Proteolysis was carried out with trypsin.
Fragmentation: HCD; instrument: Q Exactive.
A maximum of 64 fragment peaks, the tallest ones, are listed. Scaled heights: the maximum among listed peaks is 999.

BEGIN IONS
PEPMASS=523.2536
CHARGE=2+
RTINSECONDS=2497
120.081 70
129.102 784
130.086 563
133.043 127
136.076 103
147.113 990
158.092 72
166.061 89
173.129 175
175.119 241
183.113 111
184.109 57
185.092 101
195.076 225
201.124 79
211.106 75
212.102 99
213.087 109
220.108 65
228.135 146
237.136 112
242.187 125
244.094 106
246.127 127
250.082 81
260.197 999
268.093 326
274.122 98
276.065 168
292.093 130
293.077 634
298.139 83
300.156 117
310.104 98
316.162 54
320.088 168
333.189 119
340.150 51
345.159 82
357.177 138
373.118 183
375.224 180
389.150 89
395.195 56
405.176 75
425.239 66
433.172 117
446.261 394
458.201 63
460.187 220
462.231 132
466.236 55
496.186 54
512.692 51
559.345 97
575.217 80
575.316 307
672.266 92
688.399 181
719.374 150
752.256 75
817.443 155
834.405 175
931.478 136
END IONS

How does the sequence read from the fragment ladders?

The precursor at m/z 523.2536, charge 2+, has a neutral mass of 1044.493 Da.

From the C-terminus, the y series, with water plus one proton (19.018) as its origin:
y1 147.113: +128.095 = K
y2 260.197: +113.084 = L/I
y3 375.224: +115.027 = D
y4 446.261: +71.037 = A
y5 559.345: +113.084 = L/I
y6 719.374: +160.029 = C(+57.02)
y7 834.405: +115.031 = D
Spacing between the final y ion and MH+: 211.09 = a gap that fits N + P (order open)

From these steps alone: [gap 211.09]DC[+57.0215]LADLK. L stands for leucine or isoleucine, which have the same mass.

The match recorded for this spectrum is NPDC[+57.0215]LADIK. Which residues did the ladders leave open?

211.09 Da is NP, whose residues add up to 211.096.
The peptide's calculated mass is 1044.491 Da.

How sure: 0.99
Assigned peaks:
mz,ion
129.102,y1-18
130.086,y1-17
133.043,imm C(cam)
147.113,y1
184.109,a2
195.076,b2-17
212.102,b2
242.187,y2-18
260.197,y2
300.156,internal LAD
310.104,b3-17
345.159,internal C[+57.0215]LA
373.118,internal PDC[+57.0215]
375.224,y3
389.150,internal DC[+57.0215]L
446.261,y4
460.187,internal DC[+57.0215]LA
466.236,y8(2+)
559.345,y5
672.266,internal PDC[+57.0215]LAD
719.374,y6
834.405,y7
Apparently also in the isolation window: INEIIESAR [z=2] - y1 175.119, b2 228.135, y3 333.189, b3 357.177, y4 462.231, y5 575.316, y6 688.399, y7 817.443